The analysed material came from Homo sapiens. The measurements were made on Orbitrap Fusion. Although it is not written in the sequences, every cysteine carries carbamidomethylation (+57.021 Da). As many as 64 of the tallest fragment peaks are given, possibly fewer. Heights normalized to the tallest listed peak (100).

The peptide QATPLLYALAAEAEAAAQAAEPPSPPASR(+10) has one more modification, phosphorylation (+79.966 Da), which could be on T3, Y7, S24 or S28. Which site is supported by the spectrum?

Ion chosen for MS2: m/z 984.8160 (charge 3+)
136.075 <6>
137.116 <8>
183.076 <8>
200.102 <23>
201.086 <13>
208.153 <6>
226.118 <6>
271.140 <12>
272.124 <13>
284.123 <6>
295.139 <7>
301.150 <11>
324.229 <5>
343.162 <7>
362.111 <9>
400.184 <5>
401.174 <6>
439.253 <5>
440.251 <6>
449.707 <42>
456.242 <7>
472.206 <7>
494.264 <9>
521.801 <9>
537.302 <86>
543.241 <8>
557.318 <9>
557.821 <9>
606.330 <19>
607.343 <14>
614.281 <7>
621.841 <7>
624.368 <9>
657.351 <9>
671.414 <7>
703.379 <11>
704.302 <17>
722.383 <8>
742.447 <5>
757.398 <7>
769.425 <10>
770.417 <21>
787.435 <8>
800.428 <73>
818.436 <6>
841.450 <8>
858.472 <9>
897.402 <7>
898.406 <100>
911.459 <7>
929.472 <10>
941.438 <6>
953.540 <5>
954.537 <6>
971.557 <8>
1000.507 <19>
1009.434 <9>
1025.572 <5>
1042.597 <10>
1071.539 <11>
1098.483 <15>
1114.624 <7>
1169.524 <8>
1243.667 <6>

S24, not S28, is consistent with y4 at 440.251 and y5 at 537.302. Ion(s) y8++ at 449.707, y6 at 704.302 and y8 at 898.406: match for S24, no match for Y7. Compatible with y8++ at 449.707, y6 at 704.302 and y8 at 898.406: S24. Not compatible: T3. The modification is placed on S24, which gives QATPLLYALAAEAEAAAQAAEPPS(ph)PPASR(+10).

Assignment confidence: 99%
Fragment ions: immonium Y at 136.075; b2-NH3 at 183.076; b2 at 200.102; internal AE at 201.086; internal AAQ at 271.140; internal AAE at 272.124; b3-NH3 at 284.123; b3 at 301.150; internal PLL at 324.229; internal AAEA at 343.162; internal PPS(ph) at 362.111; internal QAAE at 400.184; y4 at 440.251; y8++ at 449.707; b5-NH3 at 494.264; y5 at 537.302; y6-H3PO4 at 606.330; b6-NH3 at 607.343; b6 at 624.368; internal PLLYAL at 671.414; y7-H3PO4 at 703.379; y6 at 704.302; b7-H2O at 769.425; b7-NH3 at 770.417; b7 at 787.435; y8-H3PO4 at 800.428; b8-NH3 at 841.450; b8 at 858.472; y8 at 898.406; y9-H3PO4 at 929.472; b9-H2O at 953.540; b9-NH3 at 954.537; b9 at 971.557; y10-H3PO4 at 1000.507; y9-H2O at 1009.434; b10-NH3 at 1025.572; b10 at 1042.597; y11-H3PO4 at 1071.539; y10 at 1098.483; y11 at 1169.524